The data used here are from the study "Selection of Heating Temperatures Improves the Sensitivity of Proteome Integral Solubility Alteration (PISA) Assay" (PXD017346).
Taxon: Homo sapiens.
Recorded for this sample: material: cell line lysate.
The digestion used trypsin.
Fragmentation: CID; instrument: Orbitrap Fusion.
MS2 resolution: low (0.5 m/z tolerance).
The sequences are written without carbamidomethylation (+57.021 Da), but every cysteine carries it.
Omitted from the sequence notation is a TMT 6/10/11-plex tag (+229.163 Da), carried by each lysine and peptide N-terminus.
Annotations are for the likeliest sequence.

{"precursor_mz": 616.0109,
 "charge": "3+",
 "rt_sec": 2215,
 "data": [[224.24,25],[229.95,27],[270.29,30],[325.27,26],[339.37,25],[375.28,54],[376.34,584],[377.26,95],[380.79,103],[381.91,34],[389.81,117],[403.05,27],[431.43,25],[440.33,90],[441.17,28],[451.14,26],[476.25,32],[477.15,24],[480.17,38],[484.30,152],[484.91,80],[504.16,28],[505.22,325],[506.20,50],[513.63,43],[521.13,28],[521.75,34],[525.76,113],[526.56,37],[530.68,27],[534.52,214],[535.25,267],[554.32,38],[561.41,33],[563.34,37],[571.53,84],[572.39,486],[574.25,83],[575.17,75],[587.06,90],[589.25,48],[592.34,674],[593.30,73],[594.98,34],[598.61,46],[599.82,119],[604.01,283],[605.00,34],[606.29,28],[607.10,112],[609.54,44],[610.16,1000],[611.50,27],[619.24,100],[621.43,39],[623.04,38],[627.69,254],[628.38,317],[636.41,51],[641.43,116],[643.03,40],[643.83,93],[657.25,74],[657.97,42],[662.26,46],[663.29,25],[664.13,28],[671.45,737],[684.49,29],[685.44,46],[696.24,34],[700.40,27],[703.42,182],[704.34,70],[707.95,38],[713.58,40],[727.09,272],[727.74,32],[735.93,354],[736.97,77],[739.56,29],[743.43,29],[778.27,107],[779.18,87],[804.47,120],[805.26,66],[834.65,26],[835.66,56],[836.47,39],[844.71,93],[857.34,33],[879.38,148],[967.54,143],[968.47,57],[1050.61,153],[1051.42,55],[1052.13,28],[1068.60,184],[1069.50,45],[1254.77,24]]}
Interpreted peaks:
* 376.34 = y1
* 377.26 = y1 isotope
* 389.81 = y4 2+
* 440.33 = y5 2+
* 484.30 = b6 2+
* 505.22 = y2
* 506.20 = y2 isotope
* 521.75 = y6 2+
* 525.76 = b7-H2O 2+
* 535.25 = b7 2+
* 574.25 = y3-H2O
* 592.34 = y3
* 593.30 = y3 isotope
* 610.16 = prec-H2O 3+
* 627.69 = b8 2+
* 641.43 = b4
* 671.45 = b9 2+
* 727.09 = b10-H2O 2+
* 735.93 = b10 2+
* 804.47 = b5
* 879.38 = y5
* 967.54 = b6
* 968.47 = b6 isotope
* 1050.61 = b7-H2O
* 1051.42 = b7-H2O isotope
* 1068.60 = b7
* 1069.50 = b7 isotope
* 1254.77 = b8
Top hit: GLLQYYTWSEK [99%]
Chemical formula: C82[13C]8H134N16[15N]2O23
Calculated mass: 1845.0078 Da
Source protein: TATA box-binding protein-associated factor RNA polymerase I subunit A (TAF1A, Q15573)
Precursor neutral mass: 1845.011 Da